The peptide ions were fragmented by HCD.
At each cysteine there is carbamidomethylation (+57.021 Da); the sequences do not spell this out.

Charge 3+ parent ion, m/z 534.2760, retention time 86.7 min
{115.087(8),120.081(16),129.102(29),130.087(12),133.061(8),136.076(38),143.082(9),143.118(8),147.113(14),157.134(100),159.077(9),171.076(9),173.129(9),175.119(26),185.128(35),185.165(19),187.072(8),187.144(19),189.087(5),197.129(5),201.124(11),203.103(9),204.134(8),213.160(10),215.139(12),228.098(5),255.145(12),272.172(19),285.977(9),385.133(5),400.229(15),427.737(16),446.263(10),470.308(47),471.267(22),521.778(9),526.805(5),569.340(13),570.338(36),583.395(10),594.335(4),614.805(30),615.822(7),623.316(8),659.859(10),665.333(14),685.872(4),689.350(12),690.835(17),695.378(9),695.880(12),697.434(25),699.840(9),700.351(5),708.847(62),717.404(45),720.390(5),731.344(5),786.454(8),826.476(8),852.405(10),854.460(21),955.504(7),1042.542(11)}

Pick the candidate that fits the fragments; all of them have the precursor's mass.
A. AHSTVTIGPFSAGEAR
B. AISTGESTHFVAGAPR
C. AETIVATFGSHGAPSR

Answer: B, AISTGESTHFVAGAPR. Count the b and y ions that match: 1 for A, 15 for B and 1 for C.

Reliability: secure, 99%
Peak labels: a2 157.134; y14++ 708.847; y7 717.404; y6 570.338; b2 185.128; y12++ 614.805; y1 175.119; y5 471.267; y8 854.460; y2 272.172; y8++ 427.737; imm(F) 120.081; y4 400.229; b14++ 665.333; y2-NH3 255.145; y10 1042.542; int(IS) 201.124; int(IS-CO) 173.129; int(ST-H2O) 171.076; y14-H2O++ 699.840; int(TG) 159.077; y10++ 521.778; int(GE) 187.072; y9 955.504; int(ST) 189.087